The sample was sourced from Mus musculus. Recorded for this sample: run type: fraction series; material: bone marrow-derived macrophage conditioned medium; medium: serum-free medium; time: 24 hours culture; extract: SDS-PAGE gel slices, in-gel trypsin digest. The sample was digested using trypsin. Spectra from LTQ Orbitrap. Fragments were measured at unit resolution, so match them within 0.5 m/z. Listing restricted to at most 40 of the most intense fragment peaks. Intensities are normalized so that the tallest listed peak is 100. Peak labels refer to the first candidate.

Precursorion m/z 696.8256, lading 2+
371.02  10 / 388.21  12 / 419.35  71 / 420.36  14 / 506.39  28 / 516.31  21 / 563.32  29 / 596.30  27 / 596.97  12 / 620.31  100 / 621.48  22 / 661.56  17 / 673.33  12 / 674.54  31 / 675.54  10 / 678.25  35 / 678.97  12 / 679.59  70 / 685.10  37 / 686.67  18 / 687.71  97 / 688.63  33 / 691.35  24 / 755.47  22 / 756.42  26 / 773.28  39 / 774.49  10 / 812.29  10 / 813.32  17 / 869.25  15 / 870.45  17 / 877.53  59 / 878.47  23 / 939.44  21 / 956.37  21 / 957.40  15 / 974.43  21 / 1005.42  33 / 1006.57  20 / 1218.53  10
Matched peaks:
419.35	y(3)
506.39	y(4)
563.32	y(5)
620.31	y(6)
691.35	y(7)
877.53	y(8)
1005.42	y(9)
596.30	y(10)²⁺
388.21	b(3)
516.31	b(4)
773.28	b(6)
974.43	b(9)
1218.53	b(11)
673.33	y(7)-H2O
755.47	b(6)-H2O
756.42	b(6)-NH3
812.29	b(7)-H2O
813.32	b(7)-NH3
869.25	b(8)-H2O
870.45	b(8)-NH3
956.37	b(9)-H2O
687.71	prec-H2O²⁺
420.36	y(3) iso1
621.48	y(6) iso1
878.47	y(8) iso1
1006.57	y(9) iso1
First choice: (cam)-SGWQWAGGSPFR
Match confidence: favoured, 65%
Neutral mass: 1391.637 Da